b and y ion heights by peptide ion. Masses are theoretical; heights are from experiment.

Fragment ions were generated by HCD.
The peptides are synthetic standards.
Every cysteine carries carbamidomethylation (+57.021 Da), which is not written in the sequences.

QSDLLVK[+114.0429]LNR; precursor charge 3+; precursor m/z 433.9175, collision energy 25
175.12 <9> [y1],
216.10 <2> [b2],
289.16 <41> [y2],
322.70 <69> [y4^2],
331.12 <7> [b3],
372.23 <63> [y5^2],
402.25 <100> [y3],
428.77 <22> [y6^2],
444.21 <17> [b4],
485.31 <3> [y7^2],
542.83 <1> [y8^2],
557.29 <19> [b5],
586.34 <2> [y9^2],
644.38 <83> [y4],
656.36 <10> [b6],
743.45 <34> [y5],
856.54 <6> [y6]

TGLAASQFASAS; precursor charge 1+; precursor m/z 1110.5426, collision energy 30
159.08 <18> [b2],
272.16 <94> [b3],
343.20 <100> [b4],
414.23 <98> [b5],
501.27 <53> [b6],
610.28 <34> [y6],
629.33 <72> [b7],
776.39 <98> [b8],
847.43 <27> [b9],
934.46 <26> [b10]

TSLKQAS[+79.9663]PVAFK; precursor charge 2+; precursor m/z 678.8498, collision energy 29
147.11 <74> [y1],
189.09 <20> [b2],
294.18 <76> [y2],
302.17 <12> [b3],
365.22 <67> [y3],
430.27 <11> [b4],
528.27 <51> [y9^2],
558.32 <32> [b5],
561.34 <100> [y5],
584.81 <39> [y10^2],
628.33 <16> [y11^2],
728.34 <15> [y6],
799.38 <27> [y7],
927.43 <14> [y8],
1055.53 <33> [y9]

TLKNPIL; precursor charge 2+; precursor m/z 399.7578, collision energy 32
132.10 <27> [y1],
215.14 <12> [b2],
277.67 <6> [b5^2],
342.24 <9> [y3],
343.23 <14> [b3],
457.28 <100> [b4],
554.33 <24> [b5],
584.38 <6> [y5],
667.41 <3> [b6]

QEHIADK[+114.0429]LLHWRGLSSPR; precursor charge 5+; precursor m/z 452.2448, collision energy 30
136.59 <2> [y2^2],
175.12 <4> [y1],
272.17 <10> [y2],
359.20 <6> [y3],
365.87 <17> [y9^3],
386.72 <7> [y7^2],
395.17 <9> [b3],
403.56 <8> [y10^3],
441.25 <8> [y11^3],
446.24 <11> [y4],
479.76 <62> [y8^2],
521.97 <11> [y12^3],
548.29 <100> [y9^2],
560.31 <16> [y13^3],
583.99 <38> [y14^3],
604.84 <81> [y10^2],
616.34 <8> [y6],
621.68 <10> [y15^3],
661.38 <47> [y11^2],
667.37 <2> [y16^3],
694.32 <7> [b6],
782.45 <7> [y12^2],
839.96 <4> [y13^2],
875.48 <5> [y14^2]

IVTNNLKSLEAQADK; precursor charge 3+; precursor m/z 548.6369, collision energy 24
213.16 <12> [b2],
532.27 <2> [y5],
608.83 <1> [y11^2],
661.32 <3> [y6],
665.85 <4> [y12^2],
716.38 <100> [y13^2],
765.91 <23> [y14^2],
861.43 <3> [y8],
989.53 <1> [y9]

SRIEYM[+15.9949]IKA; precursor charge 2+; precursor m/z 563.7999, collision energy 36
218.15 <56> [y2],
243.64 <3> [b4^2],
244.14 <7> [b2],
325.17 <5> [b5^2],
331.23 <5> [y3],
357.22 <3> [b3],
398.69 <10> [b6^2],
478.27 <2> [y4],
486.27 <46> [b4],
641.33 <2> [y5],
649.33 <100> [b5],
796.37 <81> [b6],
909.45 <25> [b7]

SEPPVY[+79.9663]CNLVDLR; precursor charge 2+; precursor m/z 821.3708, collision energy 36
175.12 <17> [y1],
217.08 <7> [b2],
288.20 <100> [y2],
403.23 <12> [y3],
502.30 <5> [y4],
615.38 <6> [y5],
664.81 <57> [y10^2],
713.33 <70> [y11^2],
729.43 <6> [y6],
889.46 <14> [y7],
1132.49 <24> [y8],
1231.55 <12> [y9],
1328.61 <24> [y10],
1425.66 <2> [y11]

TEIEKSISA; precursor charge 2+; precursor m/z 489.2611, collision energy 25
177.09 <27> [y2],
231.10 <84> [b2],
344.18 <7> [b3],
374.22 <15> [y7^2],
444.74 <5> [b8^2],
473.22 <3> [b4],
505.30 <12> [y5],
601.32 <2> [b5],
634.34 <32> [y6],
688.35 <5> [b6],
747.42 <100> [y7],
801.44 <9> [b7],
876.47 <5> [y8],
888.47 <6> [b8]

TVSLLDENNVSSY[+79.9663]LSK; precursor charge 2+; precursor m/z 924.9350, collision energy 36
147.11 <12> [y1],
201.12 <100> [b2],
234.14 <24> [y2],
288.16 <50> [b3],
347.23 <17> [y3],
401.24 <8> [b4],
514.32 <2> [b5],
590.26 <28> [y4],
668.28 <2> [y11^2],
677.29 <39> [y5],
764.32 <88> [y6],
863.39 <23> [y7],
977.43 <16> [y8],
1091.48 <18> [y9],
1220.52 <10> [y10],
1335.55 <25> [y11],
1448.63 <13> [y12],
1561.71 <2> [y13]

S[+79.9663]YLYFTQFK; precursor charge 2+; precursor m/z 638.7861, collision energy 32
147.11 <6> [y1],
294.18 <13> [y2],
331.07 <11> [b2],
422.24 <7> [y3],
444.15 <19> [b3],
523.29 <25> [y4],
670.36 <41> [y5],
833.42 <100> [y6],
946.50 <22> [y7],
1109.57 <3> [y8]

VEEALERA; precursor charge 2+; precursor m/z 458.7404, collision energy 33
229.12 <32> [b2],
244.65 <2> [y4^2],
246.16 <9> [y2],
358.16 <6> [b3],
375.20 <15> [y3],
429.20 <1> [b4],
488.28 <25> [y4],
559.32 <41> [y5],
688.36 <100> [y6],
817.41 <46> [y7]